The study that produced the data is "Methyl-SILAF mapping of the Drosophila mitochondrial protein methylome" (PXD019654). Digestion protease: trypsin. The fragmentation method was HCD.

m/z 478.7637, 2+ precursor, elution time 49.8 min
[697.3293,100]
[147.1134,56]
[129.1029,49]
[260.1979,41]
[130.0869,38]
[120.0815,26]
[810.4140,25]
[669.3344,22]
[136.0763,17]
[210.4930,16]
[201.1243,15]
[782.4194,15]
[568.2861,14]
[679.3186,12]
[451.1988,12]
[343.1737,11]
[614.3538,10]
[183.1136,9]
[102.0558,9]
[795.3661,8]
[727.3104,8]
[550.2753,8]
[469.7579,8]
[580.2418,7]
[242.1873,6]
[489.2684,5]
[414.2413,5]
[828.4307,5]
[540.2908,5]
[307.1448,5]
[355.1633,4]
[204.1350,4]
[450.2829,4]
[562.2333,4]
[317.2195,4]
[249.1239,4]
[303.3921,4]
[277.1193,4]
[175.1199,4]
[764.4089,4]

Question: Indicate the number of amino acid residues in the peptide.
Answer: The peptide has 9 residues.

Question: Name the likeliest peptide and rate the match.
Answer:
#1 EGRPGAELK | 99%

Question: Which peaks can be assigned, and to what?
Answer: b(7) = 697.3293 | y(1) = 147.1134 | y(1)-H2O = 129.1029 | y(2) = 260.1979 | y(1)-NH3 = 130.0869 | b(8) = 810.4140 | a(7) = 669.3344 | a(8) = 782.4194 | b(6) = 568.2861 | b(7)-H2O = 679.3186 | b(3) = 343.1737 | y(6) = 614.3538 | a(1) = 102.0558 | b(6)-H2O = 550.2753 | prec-H2O^2 = 469.7579 | y(2)-H2O = 242.1873 | y(8)^2 = 414.2413 | a(6) = 540.2908 | int(PGAE) = 355.1633

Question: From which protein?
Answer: Pyruvate carboxylase (Pcb, Q0E9E2), residues 994 to 1002 (shared; other genes: 1).